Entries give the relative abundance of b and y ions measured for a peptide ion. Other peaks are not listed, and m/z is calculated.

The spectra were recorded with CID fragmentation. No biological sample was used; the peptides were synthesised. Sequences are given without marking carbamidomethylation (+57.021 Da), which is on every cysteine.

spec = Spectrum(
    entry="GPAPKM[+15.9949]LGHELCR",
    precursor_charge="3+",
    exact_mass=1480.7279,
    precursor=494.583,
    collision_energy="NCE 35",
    peaks=[(155.081,7,"b2"),(226.119,10,"b3"),(335.150,3,"y2"),(357.671,14,"y5²⁺"),(386.182,2,"y6²⁺"),(442.724,2,"y7²⁺"),(448.234,14,"y3"),(453.237,12,"b9²⁺"),(516.242,3,"y8²⁺"),(517.758,10,"b10²⁺"),(574.300,3,"b11²⁺"),(577.276,24,"y4"),(580.289,7,"y9²⁺"),(598.302,5,"b6"),(628.816,100,"y10²⁺"),(654.315,3,"b12²⁺"),(664.334,41,"y11²⁺"),(714.335,7,"y5"),(768.407,3,"b8"),(771.357,3,"y6")]
)

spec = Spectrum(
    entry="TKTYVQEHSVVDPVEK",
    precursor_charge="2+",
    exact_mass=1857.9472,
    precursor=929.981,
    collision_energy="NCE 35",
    peaks=[(276.155,1,"y2"),(375.224,1,"y3"),(472.277,57,"y4"),(494.261,2,"b4"),(505.269,1,"y9²⁺"),(537.764,5,"b9²⁺"),(569.791,6,"y10²⁺"),(587.304,7,"y5"),(593.329,4,"b5"),(683.354,3,"y12²⁺"),(686.372,7,"y6"),(694.346,4,"b12²⁺"),(721.388,4,"b6"),(764.886,5,"y13²⁺"),(785.440,5,"y7"),(792.407,6,"b14²⁺"),(815.410,19,"y14²⁺"),(850.430,5,"b7"),(856.928,25,"b15²⁺"),(872.472,12,"y8"),(879.457,4,"y15²⁺"),(987.489,8,"b8"),(1009.531,14,"y9"),(1074.521,4,"b9"),(1138.574,9,"y10"),(1173.590,7,"b10"),(1266.632,11,"y11"),(1272.658,21,"b11"),(1365.701,8,"y12"),(1387.685,100,"b12"),(1528.764,5,"y13"),(1583.806,6,"b14"),(1629.812,3,"y14"),(1712.849,3,"b15")]
)

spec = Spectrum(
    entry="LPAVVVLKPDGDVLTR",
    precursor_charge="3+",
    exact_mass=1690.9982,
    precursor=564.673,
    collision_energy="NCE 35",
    peaks=[(211.144,6,"b2"),(282.181,4,"b3"),(381.250,10,"b4"),(389.251,1,"y3"),(436.727,24,"y8²⁺"),(480.318,7,"b5"),(488.319,4,"y4"),(500.775,12,"y9²⁺"),(516.826,1,"b10²⁺"),(557.317,10,"y10²⁺"),(579.386,7,"b6"),(603.346,3,"y5"),(606.851,32,"y11²⁺"),(656.385,100,"y12²⁺"),(660.367,4,"y6"),(692.471,7,"b7"),(705.919,19,"y13²⁺"),(741.438,82,"y14²⁺"),(775.394,1,"y7"),(789.964,29,"y15²⁺"),(820.565,4,"b8"),(872.447,19,"y8"),(917.618,3,"b9")]
)

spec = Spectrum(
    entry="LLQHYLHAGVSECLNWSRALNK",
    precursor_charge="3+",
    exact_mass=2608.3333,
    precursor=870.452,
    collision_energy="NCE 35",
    peaks=[(261.156,4,"y2"),(301.193,6,"y5²⁺"),(328.182,1,"b5²⁺"),(344.709,2,"y6²⁺"),(355.234,3,"b3"),(374.240,2,"y3"),(437.748,2,"y7²⁺"),(445.277,4,"y4"),(453.253,4,"b7²⁺"),(488.772,4,"b8²⁺"),(492.293,7,"b4"),(494.770,2,"y8²⁺"),(517.283,2,"b9²⁺"),(551.312,3,"y9²⁺"),(566.817,7,"b10²⁺"),(601.378,11,"y5"),(610.333,5,"b11²⁺"),(631.327,14,"y10²⁺"),(655.356,20,"b5"),(674.854,6,"b12²⁺"),(688.410,13,"y6"),(695.848,6,"y11²⁺"),(739.364,18,"y12²⁺"),(754.869,23,"b13²⁺"),(768.440,19,"b6"),(788.899,10,"y13²⁺"),(811.411,15,"b14²⁺"),(817.409,31,"y14²⁺"),(852.928,54,"y15²⁺"),(874.489,6,"y7"),(905.499,20,"b7"),(921.457,56,"y16²⁺"),(961.473,13,"b16²⁺"),(976.536,12,"b8"),(977.999,86,"y17²⁺"),(988.532,21,"y8"),(1004.989,17,"b17²⁺"),(1033.558,12,"b9"),(1059.531,88,"y18²⁺"),(1083.039,11,"b18²⁺"),(1101.616,10,"y9"),(1118.558,24,"b19²⁺"),(1128.061,100,"y19²⁺"),(1132.626,13,"b10"),(1175.100,65,"b20²⁺"),(1192.090,9,"y20²⁺"),(1219.658,3,"b11"),(1232.121,46,"b21²⁺"),(1248.632,3,"y21²⁺"),(1261.647,9,"y10"),(1348.701,6,"b12"),(1390.690,3,"y11"),(1477.722,5,"y12"),(1576.790,2,"y13"),(1621.816,2,"b14"),(1633.812,4,"y14")]
)

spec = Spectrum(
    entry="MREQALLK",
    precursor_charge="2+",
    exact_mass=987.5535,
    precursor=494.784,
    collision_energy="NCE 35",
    peaks=[(147.113,8,"y1"),(260.197,23,"y2"),(288.149,4,"b2"),(308.647,1,"b5²⁺"),(351.213,12,"y6²⁺"),(365.189,6,"b6²⁺"),(373.281,6,"y3"),(417.191,8,"b3"),(421.731,4,"b7²⁺"),(429.264,4,"y7²⁺"),(444.318,5,"y4"),(545.250,6,"b4"),(572.377,7,"y5"),(616.287,22,"b5"),(701.419,19,"y6"),(729.371,96,"b6"),(842.455,100,"b7")]
)

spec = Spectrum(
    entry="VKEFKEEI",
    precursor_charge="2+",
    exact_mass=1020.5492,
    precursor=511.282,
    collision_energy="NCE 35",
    peaks=[(228.171,22,"b2"),(357.213,15,"b3"),(390.187,2,"y3"),(445.735,25,"b7²⁺"),(461.748,58,"y7²⁺"),(504.282,4,"b4"),(518.282,5,"y4"),(632.377,7,"b5"),(665.350,30,"y5"),(761.419,5,"b6"),(794.393,100,"y6"),(890.462,8,"b7"),(922.488,3,"y7")]
)

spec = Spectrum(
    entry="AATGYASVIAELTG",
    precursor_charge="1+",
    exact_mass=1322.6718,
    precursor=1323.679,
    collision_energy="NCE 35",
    peaks=[(464.214,1,"b5"),(535.251,2,"b6"),(603.335,2,"y6"),(702.403,2,"y7"),(721.352,6,"b8"),(789.435,2,"y8"),(834.436,16,"b9"),(860.472,3,"y9"),(905.473,11,"b10"),(1034.515,47,"b11"),(1147.599,81,"b12"),(1181.605,2,"y12"),(1248.647,100,"b13")]
)

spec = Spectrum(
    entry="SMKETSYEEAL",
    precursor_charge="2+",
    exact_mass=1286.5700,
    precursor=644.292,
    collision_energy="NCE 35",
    peaks=[(203.139,6,"y2"),(219.080,3,"b2"),(332.182,4,"y3"),(347.175,4,"b3"),(414.184,2,"b7²⁺"),(461.224,13,"y4"),(476.217,5,"b4"),(478.705,9,"b8²⁺"),(535.256,3,"y9²⁺"),(543.226,30,"b9²⁺"),(577.265,22,"b5"),(578.745,100,"b10²⁺"),(600.776,19,"y10²⁺"),(624.288,12,"y5"),(664.297,11,"b6"),(711.320,10,"y6"),(812.367,4,"y7"),(827.360,25,"b7"),(941.410,5,"y8"),(956.403,15,"b8"),(1069.505,12,"y9"),(1085.446,25,"b9"),(1156.483,10,"b10")]
)

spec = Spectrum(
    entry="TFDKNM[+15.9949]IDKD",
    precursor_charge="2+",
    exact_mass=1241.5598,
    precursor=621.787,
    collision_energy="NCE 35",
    peaks=[(249.123,16,"b2"),(262.140,44,"y2"),(364.150,25,"b3"),(377.167,25,"y3"),(433.707,22,"b7²⁺"),(440.216,25,"y7²⁺"),(490.251,22,"y4"),(491.221,6,"b8²⁺"),(492.245,6,"b4"),(497.729,69,"y8²⁺"),(555.268,28,"b9²⁺"),(571.263,38,"y9²⁺"),(606.288,16,"b5"),(637.286,6,"y5"),(751.329,41,"y6"),(753.324,19,"b6"),(866.408,44,"b7"),(879.424,31,"y7"),(981.435,100,"b8"),(994.451,69,"y8")]
)

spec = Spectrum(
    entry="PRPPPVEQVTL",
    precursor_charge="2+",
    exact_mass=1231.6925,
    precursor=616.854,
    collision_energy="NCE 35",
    peaks=[(233.150,9,"y2"),(254.161,39,"b2"),(332.218,1,"y3"),(387.219,2,"b7²⁺"),(451.248,34,"b8²⁺"),(460.277,2,"y4"),(500.782,65,"b9²⁺"),(551.306,100,"b10²⁺"),(589.319,3,"y5"),(644.388,8,"b6"),(773.430,10,"b7"),(901.489,14,"b8"),(979.546,55,"y9"),(1000.557,25,"b9")]
)